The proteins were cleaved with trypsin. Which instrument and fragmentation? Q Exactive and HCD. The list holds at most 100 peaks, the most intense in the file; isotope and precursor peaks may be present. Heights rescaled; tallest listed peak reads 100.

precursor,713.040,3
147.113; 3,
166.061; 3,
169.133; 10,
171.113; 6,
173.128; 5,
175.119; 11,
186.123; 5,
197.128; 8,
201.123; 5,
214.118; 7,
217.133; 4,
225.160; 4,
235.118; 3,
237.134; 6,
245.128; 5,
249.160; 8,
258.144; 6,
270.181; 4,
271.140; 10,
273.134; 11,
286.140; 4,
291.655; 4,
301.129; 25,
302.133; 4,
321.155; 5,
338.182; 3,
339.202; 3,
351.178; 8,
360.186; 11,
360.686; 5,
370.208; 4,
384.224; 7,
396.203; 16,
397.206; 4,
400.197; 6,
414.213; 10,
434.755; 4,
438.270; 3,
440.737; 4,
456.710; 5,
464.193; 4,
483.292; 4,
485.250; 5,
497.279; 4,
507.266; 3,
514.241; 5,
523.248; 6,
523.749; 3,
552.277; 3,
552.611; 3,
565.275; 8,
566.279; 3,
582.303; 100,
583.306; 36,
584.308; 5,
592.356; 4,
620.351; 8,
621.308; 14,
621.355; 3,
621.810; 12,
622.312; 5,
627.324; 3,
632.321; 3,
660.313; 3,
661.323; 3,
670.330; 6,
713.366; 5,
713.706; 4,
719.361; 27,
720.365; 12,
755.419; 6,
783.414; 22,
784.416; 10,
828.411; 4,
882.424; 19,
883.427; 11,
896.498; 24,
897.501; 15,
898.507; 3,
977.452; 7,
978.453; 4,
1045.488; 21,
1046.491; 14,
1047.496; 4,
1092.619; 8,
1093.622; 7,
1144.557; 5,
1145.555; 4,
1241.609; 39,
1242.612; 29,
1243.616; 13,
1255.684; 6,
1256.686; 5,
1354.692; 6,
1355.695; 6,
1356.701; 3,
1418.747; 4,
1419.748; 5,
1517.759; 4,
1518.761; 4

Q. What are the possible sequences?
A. IGVNVHYIPVYYHPFYR - 99%

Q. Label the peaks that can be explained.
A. 175.119 y1 +R; 338.182 y2 +Y; 485.250 y3 +F; 582.303 y4 +P; 291.655 y4²⁺; 719.361 y5 +H; 360.186 y5²⁺; 882.424 y6 +Y; 1045.488 y7 +Y; 523.248 y7²⁺; 1144.557 y8 +V; 1241.609 y9 +P; 621.308 y9²⁺; 1354.692 y10 +I; 1517.759 y11 +Y; 171.113 b2 +IG; 270.181 b3 +V; 384.224 b4 +N; 483.292 b5 +V; 620.351 b6 +H; 783.414 b7 +Y; 896.498 b8 +I; 497.279 b9²⁺ +P; 1092.619 b10 +V; 1255.684 b11 +Y; 1418.747 b12 +Y; 321.155 y2-NH3; 565.275 y4-NH3; 592.356 a6; 755.419 a7; 169.133 int(PV-CO); 186.123 int(VN-CO); 197.128 int(PV); 214.118 int(VN); 217.133 int(PF-CO); 235.118 int(HP); 237.134 int(VH); 245.128 int(PF); 271.140 int(GVN); 273.134 int(HY-CO); 301.129 int(HY); 351.178 int(NVH); 370.208 int(GVNV); 400.197 int(VHY); 414.213 int(HYI); 464.193 int(YYH); 514.241 int(NVHY); 660.313 int(PVYYH); 302.133 int(HY) 13C; 360.686 y5²⁺ 13C; 523.749 y7²⁺ 13C; 566.279 y4-NH3 13C; 583.306 y4 13C; 584.308 y4 13C2; 621.355 b6 13C; 621.810 y9²⁺ 13C; 622.312 y9²⁺ 13C2; 720.365 y5 13C; 784.416 b7 13C; 883.427 y6 13C; 897.501 b8 13C; 898.507 b8 13C2; 1046.491 y7 13C; 1047.496 y7 13C2; 1093.622 b10 13C; 1145.555 y8 13C; 1242.612 y9 13C; 1243.616 y9 13C2; 1256.686 b11 13C; 1355.695 y10 13C; 1356.701 y10 13C2; 1419.748 b12 13C; 1518.761 y11 13C

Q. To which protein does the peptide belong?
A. UDP-4-keto-6-deoxy-N-acetylglucosamine 4-aminotransferase (Cthe_2221, A3DHJ4, Acetivibrio thermocellus), residues 324 to 340.

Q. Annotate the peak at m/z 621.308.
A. The annotation at m/z 621.308 is y9²⁺, which stands for the last 9 residues (PVYYHPFYR), charge 2+.

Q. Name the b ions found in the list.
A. b2, b3, b4, b5, b6, b7, b8, b9, b10, b11 and b12.